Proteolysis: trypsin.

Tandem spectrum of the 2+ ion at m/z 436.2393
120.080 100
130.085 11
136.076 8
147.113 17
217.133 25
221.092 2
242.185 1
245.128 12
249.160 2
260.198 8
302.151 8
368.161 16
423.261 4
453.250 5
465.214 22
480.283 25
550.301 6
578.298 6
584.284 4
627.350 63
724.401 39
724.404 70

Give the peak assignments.
147.113	y1
260.198	y2
423.261	y3
480.283	y4
627.350	y5
724.404	y6
245.128	b2
130.085	y1-NH3
242.185	y2-H2O
217.133	a2
221.092	int(GY)
302.151	int(PFG)
368.161	int(FGY)
465.214	int(PFGY)
578.298	int(PFGYI)
120.080	F immonium
136.076	Y immonium

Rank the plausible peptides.
FPFGYIK
Assignment confidence: 0.99